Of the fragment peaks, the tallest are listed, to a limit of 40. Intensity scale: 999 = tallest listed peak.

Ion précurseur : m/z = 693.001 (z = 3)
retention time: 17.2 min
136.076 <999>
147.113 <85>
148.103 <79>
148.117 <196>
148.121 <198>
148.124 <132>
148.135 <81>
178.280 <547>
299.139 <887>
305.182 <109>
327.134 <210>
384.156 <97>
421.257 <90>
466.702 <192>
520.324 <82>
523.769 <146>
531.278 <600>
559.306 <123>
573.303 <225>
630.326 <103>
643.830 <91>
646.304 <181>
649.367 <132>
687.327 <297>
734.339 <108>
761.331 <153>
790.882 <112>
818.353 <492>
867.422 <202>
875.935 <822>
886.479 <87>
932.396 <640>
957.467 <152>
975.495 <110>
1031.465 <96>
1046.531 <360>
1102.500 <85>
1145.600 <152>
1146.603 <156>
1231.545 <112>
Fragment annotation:
ion	m/z
immonium Y	136.08
a2	299.14
y17^2+	875.94
y9	932.40
y5	531.28
y8	818.35
b9	1046.53
p-NH3^3+	687.33
b10^2+	573.30
b2	327.13
y17-NH3^2+	867.42
y9^2+	466.70
y6	646.30
b10 isotope	1146.60
y7	761.33
b10	1145.60
y18^2+	957.47
b9^2+	523.77
y12	1231.55
y15^2+	790.88
b8	975.50
y3	305.18
y14^2+	734.34
b11^2+	630.33
b3	384.16
y10	1031.47
GLLH internal	421.26
y11	1102.50
y1	147.11
Likeliest peptide: YYGLLHVEAVNGDDPESAK, probability 99%
Calculated monoisotopic mass: 2075.9800 Da; Backbone bonds with an ion: 15 of 18; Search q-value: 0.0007; Protein's organism: Bacillus subtilis; Precursor neutral mass: 2075.981 Da; Order not fixed by the main ion series: H6-V7, P15-E16, S17-A18

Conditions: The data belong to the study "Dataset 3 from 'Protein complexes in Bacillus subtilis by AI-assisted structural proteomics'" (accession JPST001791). The biological material was derived from Bacillus subtilis subsp. subtilis str. 168. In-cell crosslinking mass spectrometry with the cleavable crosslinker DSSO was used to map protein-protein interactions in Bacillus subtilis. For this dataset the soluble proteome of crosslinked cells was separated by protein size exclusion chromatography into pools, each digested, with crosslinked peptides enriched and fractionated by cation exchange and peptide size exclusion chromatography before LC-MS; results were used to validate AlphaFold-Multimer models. Experimental condition: strain: 168; material: cells, soluble proteome; treatment: in-cell crosslinking with DSSO; extract: crosslinked peptides enriched by cation exchange and size exclusion chromatography. Digestion: trypsin. Acquisition instrument: Orbitrap Fusion Lumos.